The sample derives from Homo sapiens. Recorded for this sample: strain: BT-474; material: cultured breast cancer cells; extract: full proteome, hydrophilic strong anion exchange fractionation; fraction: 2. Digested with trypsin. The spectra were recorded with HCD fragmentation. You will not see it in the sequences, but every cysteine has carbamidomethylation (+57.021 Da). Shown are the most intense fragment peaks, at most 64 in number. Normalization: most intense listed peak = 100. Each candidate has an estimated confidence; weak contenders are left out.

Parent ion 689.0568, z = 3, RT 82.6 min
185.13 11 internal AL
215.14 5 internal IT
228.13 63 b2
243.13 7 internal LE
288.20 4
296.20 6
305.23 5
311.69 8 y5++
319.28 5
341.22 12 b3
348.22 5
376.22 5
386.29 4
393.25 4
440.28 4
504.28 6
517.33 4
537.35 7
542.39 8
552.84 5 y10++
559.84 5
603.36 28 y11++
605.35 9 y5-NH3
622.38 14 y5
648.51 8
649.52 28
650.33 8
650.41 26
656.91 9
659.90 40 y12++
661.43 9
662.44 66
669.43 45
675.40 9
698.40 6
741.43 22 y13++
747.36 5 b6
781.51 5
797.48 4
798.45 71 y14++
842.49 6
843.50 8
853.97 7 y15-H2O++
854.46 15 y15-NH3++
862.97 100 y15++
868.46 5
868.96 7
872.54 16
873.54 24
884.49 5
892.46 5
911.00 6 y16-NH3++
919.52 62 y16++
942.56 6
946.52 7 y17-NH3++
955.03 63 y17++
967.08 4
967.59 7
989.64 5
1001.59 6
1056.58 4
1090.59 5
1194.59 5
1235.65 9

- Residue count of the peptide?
  18 residues long.

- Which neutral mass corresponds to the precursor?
  The neutral mass is 2064.149 Da, from (m/z − 1.00728) × 3.

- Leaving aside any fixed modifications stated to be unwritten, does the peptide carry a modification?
  Yes. Modification list: carbamylation on the N-terminus.

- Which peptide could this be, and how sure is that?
  (carb)-LALENYITALQAVPPRPR (99%)

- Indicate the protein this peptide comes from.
  Amyloid-beta precursor protein (APP, P05067), residues 471 to 488.